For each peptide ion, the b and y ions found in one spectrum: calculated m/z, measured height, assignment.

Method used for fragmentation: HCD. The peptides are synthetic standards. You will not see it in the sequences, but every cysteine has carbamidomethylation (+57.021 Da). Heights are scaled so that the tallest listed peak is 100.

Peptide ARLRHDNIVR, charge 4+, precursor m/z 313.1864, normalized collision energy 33
175.119 77 y1
212.135 8 b5^3
228.146 7 b2
249.169 15 b4^2
250.477 5 b6^3
274.187 100 y2
288.491 4 b7^3
317.698 11 b5^2
375.212 54 b6^2
387.271 12 y3
432.233 39 b7^2
497.331 16 b4

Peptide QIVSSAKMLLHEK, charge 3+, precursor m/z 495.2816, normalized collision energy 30
147.113 17 y1
207.111 4 y3^2
242.150 5 b2
276.155 15 y2
320.195 2 y5^2
385.715 5 y6^2
413.214 21 y3
449.763 9 y7^2
485.281 10 y8^2
526.298 24 y4
528.797 29 y9^2
572.313 100 y10^2
621.847 76 y11^2
639.382 25 y5
669.366 7 b12^2
678.389 7 y12^2
770.423 43 y6
898.518 7 y7
969.555 4 y8
1056.587 2 y9
1143.619 2 y10

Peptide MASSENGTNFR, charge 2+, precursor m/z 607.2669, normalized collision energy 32
175.119 9 y1
203.085 38 b2
290.117 14 b3
322.187 8 y2
419.196 4 y7^2
436.230 8 y3
506.228 2 y9^2
537.278 8 y4
594.299 37 y5
708.342 58 y6
837.385 30 y7
924.417 41 y8
1011.449 100 y9
1082.486 32 y10

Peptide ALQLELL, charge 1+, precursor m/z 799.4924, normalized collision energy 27
132.102 11 y1
185.128 7 b2
245.186 10 y2
313.187 39 b3
426.271 26 b4
487.313 7 y4
555.314 96 b5
615.371 8 y5
668.398 100 b6

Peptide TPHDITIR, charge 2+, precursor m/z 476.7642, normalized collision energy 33
175.119 8 y1
199.108 4 b2
288.203 2 y2
336.167 2 b3
377.714 100 y6^2
389.251 4 y3
426.240 19 y7^2
502.335 18 y4
617.362 37 y5
754.421 17 y6

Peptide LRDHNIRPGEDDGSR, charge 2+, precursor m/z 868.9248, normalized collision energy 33
175.119 11 y1
319.172 100 y3
385.219 74 b3
434.199 88 y4
549.226 14 y5
652.329 13 b11^2
676.819 17 y12^2
709.842 15 b12^2
734.332 13 y13^2
781.869 40 b14^2
832.343 16 y8
905.506 11 b7
1188.623 9 b10
1303.650 41 b11
1418.677 13 b12

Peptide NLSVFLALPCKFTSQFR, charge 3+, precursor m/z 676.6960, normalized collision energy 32
175.119 14 y1
228.134 62 b2
315.166 11 b3
457.248 6 y7^2
537.278 12 y4
561.303 2 b5
585.790 70 y9^2
638.326 11 y5
642.332 30 y10^2
677.850 24 y11^2
734.392 24 y12^2
785.394 17 y6
807.927 52 y13^2
857.461 28 y14^2
900.977 81 y15^2
913.489 9 y7
1073.520 6 y8
1170.572 100 y9
1283.656 12 y10
1354.694 10 y11